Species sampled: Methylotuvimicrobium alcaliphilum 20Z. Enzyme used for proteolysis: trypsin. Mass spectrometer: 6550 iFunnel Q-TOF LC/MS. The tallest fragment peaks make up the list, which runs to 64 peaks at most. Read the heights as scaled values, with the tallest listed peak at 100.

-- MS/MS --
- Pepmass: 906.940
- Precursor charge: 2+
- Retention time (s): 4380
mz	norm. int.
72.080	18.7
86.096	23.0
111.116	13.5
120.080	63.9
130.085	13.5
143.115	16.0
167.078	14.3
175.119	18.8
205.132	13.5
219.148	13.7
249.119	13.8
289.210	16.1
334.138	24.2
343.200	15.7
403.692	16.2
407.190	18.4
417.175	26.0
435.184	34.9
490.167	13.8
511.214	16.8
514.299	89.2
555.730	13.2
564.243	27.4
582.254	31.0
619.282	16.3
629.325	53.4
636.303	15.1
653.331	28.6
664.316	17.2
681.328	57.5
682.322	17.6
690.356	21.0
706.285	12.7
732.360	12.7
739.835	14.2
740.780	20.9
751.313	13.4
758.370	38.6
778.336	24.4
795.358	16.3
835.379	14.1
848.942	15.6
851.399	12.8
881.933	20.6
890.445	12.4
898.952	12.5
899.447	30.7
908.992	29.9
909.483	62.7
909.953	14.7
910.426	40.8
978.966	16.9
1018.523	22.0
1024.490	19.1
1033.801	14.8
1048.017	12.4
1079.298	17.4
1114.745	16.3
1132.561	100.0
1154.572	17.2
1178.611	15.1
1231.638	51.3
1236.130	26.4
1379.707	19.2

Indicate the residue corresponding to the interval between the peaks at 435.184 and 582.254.
Subtraction gives 147.070, which matches the residue mass of phenylalanine (F) (147.068).

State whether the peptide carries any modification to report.
None.

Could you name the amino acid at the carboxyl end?
That is arginine (R).

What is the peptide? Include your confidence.
ADFTFVNIFEDPELR
Assignment confidence: 0.99
Alternatives: n/a

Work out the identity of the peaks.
{"Imm-V": 72.080, "Imm-L/I": 86.096, "Imm-F": 120.080, "y1": 175.119, "b3": 334.138, "a4": 407.190, "b4-H2O": 417.175, "b4": 435.184, "y4": 514.299, "b5-H2O": 564.243, "b5": 582.254, "y5": 629.325, "a6": 653.331, "b6": 681.328, "y6": 758.370, "b7-NH3": 778.336, "b7": 795.358, "b8-H2O": 890.445, "y8": 1018.523, "y9": 1132.561, "y10": 1231.638}

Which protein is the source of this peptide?
Glutaredoxin (grxD, G4T1Q3), residues 44 to 58.

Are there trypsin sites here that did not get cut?
It has none.